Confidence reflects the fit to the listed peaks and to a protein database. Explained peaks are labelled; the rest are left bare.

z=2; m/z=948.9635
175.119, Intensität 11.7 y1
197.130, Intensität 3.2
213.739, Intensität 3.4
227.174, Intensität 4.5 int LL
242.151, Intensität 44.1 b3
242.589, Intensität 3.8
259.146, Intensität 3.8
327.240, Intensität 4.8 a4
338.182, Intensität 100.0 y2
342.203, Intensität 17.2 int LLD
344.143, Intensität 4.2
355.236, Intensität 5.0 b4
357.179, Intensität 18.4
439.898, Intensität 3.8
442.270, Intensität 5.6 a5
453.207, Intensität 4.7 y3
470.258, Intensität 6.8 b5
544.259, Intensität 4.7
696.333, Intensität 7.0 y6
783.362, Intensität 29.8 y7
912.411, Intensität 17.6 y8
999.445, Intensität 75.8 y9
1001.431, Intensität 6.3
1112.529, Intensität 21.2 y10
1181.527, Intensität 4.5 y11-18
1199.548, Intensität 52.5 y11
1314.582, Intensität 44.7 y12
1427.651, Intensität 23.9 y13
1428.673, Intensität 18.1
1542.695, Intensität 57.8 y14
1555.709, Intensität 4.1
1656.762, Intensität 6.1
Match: GALLDLDSLSESSGVDYR
Reliability: 99%
Other possibilities: none
Formula: C80H129N21O32 | Theoretical neutral mass: 1895.9113 Da | Share of listed intensity explained: 87% | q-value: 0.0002 | Source protein: SFRICE_014247 (SFRICE_014247, A0A2H1WSJ4) | Location: 198-215 | Protein's organism: Spodoptera frugiperda | Order not shown by the fragments: G1-L3, S13-V15

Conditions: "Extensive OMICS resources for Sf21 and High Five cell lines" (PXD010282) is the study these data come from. Species listed for the study: Spodoptera frugiperda and Trichoplusia ni. Sample details: strain: High Five; material: cells; extract: tryptic peptides, high pH reversed-phase prefractionated; method: MaxQuant Andromeda peak list, HCD FTMS. Proteolytic enzyme: trypsin. Charge deconvolution was applied to those fragments whose charge was readable.